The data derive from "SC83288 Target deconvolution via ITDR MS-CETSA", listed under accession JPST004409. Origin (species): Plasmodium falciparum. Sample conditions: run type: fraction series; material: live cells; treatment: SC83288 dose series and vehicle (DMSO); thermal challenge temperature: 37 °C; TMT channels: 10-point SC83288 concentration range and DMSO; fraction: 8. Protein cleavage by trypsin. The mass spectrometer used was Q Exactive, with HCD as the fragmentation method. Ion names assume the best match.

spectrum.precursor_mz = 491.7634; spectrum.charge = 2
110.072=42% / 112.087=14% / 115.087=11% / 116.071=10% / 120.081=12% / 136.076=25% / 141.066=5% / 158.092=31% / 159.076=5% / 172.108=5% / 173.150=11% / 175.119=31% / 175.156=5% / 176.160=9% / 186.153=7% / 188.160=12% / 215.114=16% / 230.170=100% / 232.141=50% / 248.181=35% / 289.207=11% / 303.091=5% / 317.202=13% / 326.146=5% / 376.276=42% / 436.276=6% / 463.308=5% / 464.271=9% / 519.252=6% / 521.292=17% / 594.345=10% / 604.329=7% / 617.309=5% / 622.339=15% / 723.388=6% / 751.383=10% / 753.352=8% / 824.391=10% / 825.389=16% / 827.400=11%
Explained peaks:
112.09: immonium R-NH3
120.08: immonium F
158.09: y1-NH3
175.12: y1
215.11: y2-NH3
230.17: intact tag
232.14: y2
289.21: a1
317.20: b1
436.28: a2
464.27: b2
519.25: y5
521.29: b3
594.35: a4
604.33: b4-H2O
622.34: b4
723.39: a5
751.38: b5
Peptide: [TMT6plex]-SFGTEGR
Certainty: confident, 99%
Chemical formula: C39[13C]4H68N11[15N]O14 | Monoisotopic mass: 981.5082 Da | Mass error: +4.1 ppm | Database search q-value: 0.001